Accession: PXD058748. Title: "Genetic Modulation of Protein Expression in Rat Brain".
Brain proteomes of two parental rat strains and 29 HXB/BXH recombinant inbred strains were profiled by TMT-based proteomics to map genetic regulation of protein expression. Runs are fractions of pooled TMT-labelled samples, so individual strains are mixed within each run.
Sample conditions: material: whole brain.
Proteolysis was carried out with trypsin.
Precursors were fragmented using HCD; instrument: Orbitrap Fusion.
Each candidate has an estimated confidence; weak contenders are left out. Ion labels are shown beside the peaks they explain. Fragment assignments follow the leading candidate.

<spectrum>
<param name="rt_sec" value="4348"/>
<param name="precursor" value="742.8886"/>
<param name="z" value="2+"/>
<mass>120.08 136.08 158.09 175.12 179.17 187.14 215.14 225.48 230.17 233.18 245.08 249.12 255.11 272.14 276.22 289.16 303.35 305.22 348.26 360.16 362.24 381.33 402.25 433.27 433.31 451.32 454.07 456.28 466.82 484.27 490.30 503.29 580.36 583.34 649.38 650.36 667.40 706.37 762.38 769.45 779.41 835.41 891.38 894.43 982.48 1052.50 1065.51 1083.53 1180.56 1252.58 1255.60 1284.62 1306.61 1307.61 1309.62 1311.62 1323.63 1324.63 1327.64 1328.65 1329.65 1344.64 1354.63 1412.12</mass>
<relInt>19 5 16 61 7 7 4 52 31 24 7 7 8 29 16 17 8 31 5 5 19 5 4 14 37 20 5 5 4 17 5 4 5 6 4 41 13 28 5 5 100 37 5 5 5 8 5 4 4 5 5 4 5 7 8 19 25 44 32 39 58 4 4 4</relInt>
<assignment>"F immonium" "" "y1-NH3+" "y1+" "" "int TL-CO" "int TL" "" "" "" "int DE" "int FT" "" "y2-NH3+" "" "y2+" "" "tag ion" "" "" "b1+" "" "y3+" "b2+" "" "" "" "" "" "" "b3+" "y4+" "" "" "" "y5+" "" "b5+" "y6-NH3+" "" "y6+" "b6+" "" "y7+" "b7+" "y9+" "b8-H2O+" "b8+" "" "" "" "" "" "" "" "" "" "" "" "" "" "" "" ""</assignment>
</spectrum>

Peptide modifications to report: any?
Yes (a TMTpro tag on the N-terminus).

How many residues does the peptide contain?
A total of 11 residues.

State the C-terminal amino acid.
R, arginine.

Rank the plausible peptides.
(tmtpro)-GAGTDEFTLNR
Assignment confidence: 0.99
Runners-up: none

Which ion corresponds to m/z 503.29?
Ion: y4+. m/z: 503.29. Corresponds to the last 4 residues (TLNR), charge 1+.

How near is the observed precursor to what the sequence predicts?
Calculated m/z 742.8869 implies an error of +2.3 ppm.

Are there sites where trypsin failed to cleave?
Zero missed sites.